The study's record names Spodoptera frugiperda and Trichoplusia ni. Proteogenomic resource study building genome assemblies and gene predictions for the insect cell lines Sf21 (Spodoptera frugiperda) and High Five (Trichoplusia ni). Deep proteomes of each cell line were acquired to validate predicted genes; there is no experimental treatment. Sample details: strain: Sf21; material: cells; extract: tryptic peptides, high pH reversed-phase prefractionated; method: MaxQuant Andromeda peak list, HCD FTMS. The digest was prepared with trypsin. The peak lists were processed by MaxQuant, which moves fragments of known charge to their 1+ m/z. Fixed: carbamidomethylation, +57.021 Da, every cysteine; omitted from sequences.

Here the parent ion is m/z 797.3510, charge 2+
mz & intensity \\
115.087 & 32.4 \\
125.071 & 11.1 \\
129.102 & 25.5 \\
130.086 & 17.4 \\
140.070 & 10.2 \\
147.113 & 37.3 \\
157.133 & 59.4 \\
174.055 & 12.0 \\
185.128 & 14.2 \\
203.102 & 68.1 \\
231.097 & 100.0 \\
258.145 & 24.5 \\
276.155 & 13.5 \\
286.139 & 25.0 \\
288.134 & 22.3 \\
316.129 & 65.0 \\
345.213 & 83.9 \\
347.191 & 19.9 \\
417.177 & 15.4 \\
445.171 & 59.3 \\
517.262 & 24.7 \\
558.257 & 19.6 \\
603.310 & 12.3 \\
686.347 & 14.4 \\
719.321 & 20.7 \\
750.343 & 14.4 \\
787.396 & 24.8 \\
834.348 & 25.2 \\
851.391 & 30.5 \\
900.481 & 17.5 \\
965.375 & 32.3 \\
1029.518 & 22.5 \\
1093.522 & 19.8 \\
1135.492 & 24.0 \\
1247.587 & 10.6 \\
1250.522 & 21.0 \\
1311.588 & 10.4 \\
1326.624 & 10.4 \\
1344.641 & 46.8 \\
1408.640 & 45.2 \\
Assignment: TEIDGLMDSDGDPTK, 99%
Modified residues: none
Molecular formula: C64H104N16O29S
Precursor mass error: -0.1 ppm
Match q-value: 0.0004
Neutral mass: 1592.687 Da
Residues the ladder does not order: T1-E2, G5-M7, S9-D10, G11-D12, P13-T14
Explained peaks: b2+ at 231.10, y3+ at 345.21, a2+ at 203.10, y1+ at 147.11, y1-H2O+ at 129.10, y8+ at 834.35, int. IDG at 286.14, y5+ at 517.26, y11+ at 1135.49, y12+ at 1250.52, y7+ at 719.32, y1-NH3+ at 130.09, int. DGLM at 417.18